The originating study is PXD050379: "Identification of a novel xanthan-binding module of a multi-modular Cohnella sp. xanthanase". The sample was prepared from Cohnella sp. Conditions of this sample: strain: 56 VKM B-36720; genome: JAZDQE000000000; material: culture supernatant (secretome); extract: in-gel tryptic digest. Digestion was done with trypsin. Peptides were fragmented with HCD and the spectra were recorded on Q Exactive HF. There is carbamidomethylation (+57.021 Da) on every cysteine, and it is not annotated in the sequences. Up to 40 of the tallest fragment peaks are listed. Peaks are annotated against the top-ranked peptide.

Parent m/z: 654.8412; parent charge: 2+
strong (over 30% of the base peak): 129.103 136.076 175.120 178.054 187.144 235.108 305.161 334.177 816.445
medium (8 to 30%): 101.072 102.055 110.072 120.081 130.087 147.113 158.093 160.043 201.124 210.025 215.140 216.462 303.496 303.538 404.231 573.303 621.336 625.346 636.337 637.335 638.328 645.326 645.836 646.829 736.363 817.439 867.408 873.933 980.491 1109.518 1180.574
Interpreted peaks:
m/z 175.120: y1 +R
m/z 621.336: y5
m/z 736.363: y6 +D
m/z 867.408: y7 +M
m/z 980.491: y8 +L
m/z 1109.518: y9 +E
m/z 1180.574: y10 +A
m/z 573.303: b5
m/z 158.093: y1-NH3
m/z 645.836: precursor-H2O++
m/z 102.055: imm. E
m/z 136.076: imm. Y
Top candidate: KAELMDYSPVR (high)
Chemical formula: C57H93N15O18S
Calculated mass: 1307.6544 Da
Precursor mass error: +10.3 ppm
Intensity explained: 34%
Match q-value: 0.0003
Observed mass: 1307.668 Da